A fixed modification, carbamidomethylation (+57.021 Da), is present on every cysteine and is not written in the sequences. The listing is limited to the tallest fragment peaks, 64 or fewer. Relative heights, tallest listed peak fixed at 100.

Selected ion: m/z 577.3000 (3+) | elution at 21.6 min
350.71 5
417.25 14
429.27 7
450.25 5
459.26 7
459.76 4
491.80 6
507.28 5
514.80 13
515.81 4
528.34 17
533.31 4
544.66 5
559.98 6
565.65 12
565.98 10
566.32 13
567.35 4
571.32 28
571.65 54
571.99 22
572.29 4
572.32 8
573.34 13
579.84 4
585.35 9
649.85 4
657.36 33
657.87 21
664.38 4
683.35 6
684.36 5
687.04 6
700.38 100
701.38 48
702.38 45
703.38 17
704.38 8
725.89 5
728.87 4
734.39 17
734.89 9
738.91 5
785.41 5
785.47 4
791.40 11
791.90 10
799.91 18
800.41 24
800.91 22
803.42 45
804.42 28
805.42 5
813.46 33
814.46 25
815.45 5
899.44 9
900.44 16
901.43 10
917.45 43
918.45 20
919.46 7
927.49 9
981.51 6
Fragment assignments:
417.25: y4
573.34: y5 +R
803.42: y7 +TE
917.45: y8 +N
459.26: y8(2+)
429.27: b4
528.34: b5 +V
585.35: b6 +G
700.38: b7 +D
350.71: b7(2+)
813.46: b8 +I
927.49: b9 +N
514.80: b10(2+) +T
657.36: b12(2+) +ER
734.39: b14(2+) +PG
799.91: b15(2+) +M
785.41: y7-H2O
900.44: y8-NH3
683.35: b7-NH3
571.65: p-H2O(3+)
701.38: b7 isotope
804.42: y7 isotope
901.43: y8-NH3 isotope
918.45: y8 isotope
Call: KQATVGDINTERPGML
Probability: 0.99
Error: -2.7 ppm | Backbone bonds with an ion: 11 of 15 | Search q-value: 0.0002 | Protein: Acyl-CoA-binding protein (DBI, P07108) | Position in protein: 33-48 | Protein's organism: Homo sapiens | Neutral mass: 1728.878 Da

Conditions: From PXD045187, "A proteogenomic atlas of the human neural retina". Sample: Homo sapiens. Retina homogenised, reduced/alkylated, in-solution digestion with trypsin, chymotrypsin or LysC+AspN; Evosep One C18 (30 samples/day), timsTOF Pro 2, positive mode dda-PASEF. The sample: material: neural retina; clinical group: healthy (no visual impairment). Digestion enzyme: chymotrypsin. For these measurements the instrument was timsTOF Pro 2. Fragment m/z values are accurate only to about 0.5.